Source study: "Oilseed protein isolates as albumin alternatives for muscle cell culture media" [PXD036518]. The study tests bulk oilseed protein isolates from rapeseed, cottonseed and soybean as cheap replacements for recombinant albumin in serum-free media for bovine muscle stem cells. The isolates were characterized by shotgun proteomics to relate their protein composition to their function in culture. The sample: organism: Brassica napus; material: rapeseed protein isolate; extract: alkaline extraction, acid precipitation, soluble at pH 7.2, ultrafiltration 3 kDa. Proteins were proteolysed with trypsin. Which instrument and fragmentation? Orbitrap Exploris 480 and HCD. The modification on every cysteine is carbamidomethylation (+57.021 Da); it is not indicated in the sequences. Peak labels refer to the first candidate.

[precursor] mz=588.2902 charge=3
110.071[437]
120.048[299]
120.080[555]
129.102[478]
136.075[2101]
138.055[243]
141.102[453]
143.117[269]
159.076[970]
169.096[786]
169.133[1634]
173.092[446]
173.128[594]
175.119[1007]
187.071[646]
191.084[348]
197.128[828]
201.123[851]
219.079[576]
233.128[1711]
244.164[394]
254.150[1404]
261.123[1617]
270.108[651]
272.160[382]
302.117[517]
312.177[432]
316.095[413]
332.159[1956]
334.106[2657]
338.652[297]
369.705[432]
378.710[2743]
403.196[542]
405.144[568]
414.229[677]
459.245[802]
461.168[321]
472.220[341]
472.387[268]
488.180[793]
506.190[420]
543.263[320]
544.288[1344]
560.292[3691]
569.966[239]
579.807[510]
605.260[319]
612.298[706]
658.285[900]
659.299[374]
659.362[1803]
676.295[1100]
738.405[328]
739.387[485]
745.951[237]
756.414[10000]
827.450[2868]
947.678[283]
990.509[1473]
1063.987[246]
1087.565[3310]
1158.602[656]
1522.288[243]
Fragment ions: 175.12: y1 | 312.18: y2 | 459.25: y3 | 560.29: y4 | 659.36: y5 | 756.41: y6 | 378.71: y6++ | 827.45: y7 | 414.23: y7++ | 990.51: y8 | 1087.57: y9 | 544.29: y9++ | 1158.60: y10 | 579.81: y10++ | 187.07: b2 | 334.11: b3 | 405.14: b4 | 506.19: b5 | 605.26: b6 | 676.30: b7 | 543.26: y4-NH3 | 738.41: y6-H2O | 739.39: y6-NH3 | 369.71: y6-H2O++ | 270.11: b3-CH4SO | 316.10: b3-H2O | 488.18: b5-H2O | 612.30: b7-CH4SO | 658.29: b7-H2O | 159.08: a2 | 141.10: int(AP-CO) | 169.10: int(AP) | 169.13: int(PV-CO) | 173.09: int(AT) | 173.13: int(TV-CO) | 191.08: int(AM(ox)-CO) | 197.13: int(PV) | 201.12: int(TV) | 219.08: int(AM(ox)) | 233.13: int(PY-CO) | 254.15: int(ATV-H2O) | 261.12: int(PY) | 272.16: int(ATV) | 332.16: int(APY) | 403.20: int(APYA) | 110.07: immonium H | 120.08: immonium F | 136.08: immonium Y
Match: DAM(ox)ATVAPYAPVTFHR
Confidence: near certain
Other candidates: none close
Modified residues: oxidation on M3 | Theoretical neutral mass: 1761.8508 Da | Backbone bonds with an ion: 14 of 15 | Measured neutral mass: 1761.849 Da | Stretches of unproven order: D1-A2